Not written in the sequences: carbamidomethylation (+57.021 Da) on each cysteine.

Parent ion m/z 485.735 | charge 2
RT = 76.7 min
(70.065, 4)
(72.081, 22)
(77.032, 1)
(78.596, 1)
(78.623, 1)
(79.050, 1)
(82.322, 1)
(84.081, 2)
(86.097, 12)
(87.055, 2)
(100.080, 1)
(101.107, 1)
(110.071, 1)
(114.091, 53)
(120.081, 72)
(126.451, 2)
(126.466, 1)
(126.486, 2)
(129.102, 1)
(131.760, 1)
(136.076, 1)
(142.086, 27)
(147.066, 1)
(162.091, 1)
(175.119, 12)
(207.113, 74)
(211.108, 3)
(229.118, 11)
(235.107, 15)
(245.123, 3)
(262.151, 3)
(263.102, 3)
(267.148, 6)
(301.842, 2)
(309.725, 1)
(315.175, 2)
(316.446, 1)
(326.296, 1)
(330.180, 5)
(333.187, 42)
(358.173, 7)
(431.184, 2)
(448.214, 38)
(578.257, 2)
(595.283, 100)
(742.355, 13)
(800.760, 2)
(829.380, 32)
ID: (ac)-VSFFDASR (confidence 99%)
Elemental formula: C44H63N11O14
Theoretical neutral mass: 969.4556 Da
Bond coverage: 7 of 7
Organism: Sordaria macrospora
Order not shown by the fragments: none
Labelled peaks: 72.081 (imm V); 114.091 (a1); 120.081 (imm F); 142.086 (b1); 175.119 (y1); 207.113 (int. SF-CO); 211.108 (b2-H2O); 229.118 (b2); 235.107 (int. SF); 245.123 (y2-NH3); 262.151 (y2); 263.102 (int. FD); 315.175 (y3-H2O); 333.187 (y3); 358.173 (b3-H2O); 431.184 (y4-NH3); 448.214 (y4); 578.257 (y5-NH3); 595.283 (y5); 742.355 (y6); 829.380 (y7)

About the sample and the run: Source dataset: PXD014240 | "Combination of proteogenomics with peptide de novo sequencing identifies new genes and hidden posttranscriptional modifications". The origin of the sample is Sordaria macrospora. Recorded for this sample: strain: R19027 (wild type); genotype: wild type; genome: PRJNA391581; material: mycelium; time: 7 days; medium: BMM liquid medium; method: trypsin digestion, pH 8. The peptides result from digestion with trypsin.